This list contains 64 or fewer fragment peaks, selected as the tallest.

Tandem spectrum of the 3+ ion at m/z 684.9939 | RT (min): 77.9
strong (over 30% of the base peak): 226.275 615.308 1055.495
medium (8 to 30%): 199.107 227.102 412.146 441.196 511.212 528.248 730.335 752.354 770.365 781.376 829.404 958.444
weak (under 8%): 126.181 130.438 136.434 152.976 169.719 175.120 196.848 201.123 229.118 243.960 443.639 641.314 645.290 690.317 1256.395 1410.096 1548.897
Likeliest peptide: QQGDVIEVEPEVDPEVDR
Certainty: 0.99
Not ruled out: none found
Elemental formula: C86H137N23O35; Share of listed intensity explained: 52%; Bond coverage: 7 of 17; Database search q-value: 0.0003; Source protein: Uncharacterized protein (CHLRE_07g355900v5, A0A2K3DLM0); Taxon: Chlamydomonas reinhardtii; Observed mass: 2051.960 Da; Residues the ladder does not order: Q1-E7, V8-E9, P14-D17
Ions assigned: 175.120 y1; 199.107 int EP-CO; 201.123 int EV-CO; 227.102 int EP; 229.118 int EV; 412.146 b4-NH3; 441.196 int PEVD; 511.212 b5-NH3; 615.308 y5; 730.335 y6; 752.354 b7-H2O; 770.365 b7; 829.404 y7; 958.444 y8; 1055.495 y9

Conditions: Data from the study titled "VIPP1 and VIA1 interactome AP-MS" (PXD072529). The study covers Synechocystis sp. PCC 6803 and Chlamydomonas reinhardtii. The sample was digested using trypsin. Fragmentation mode: HCD.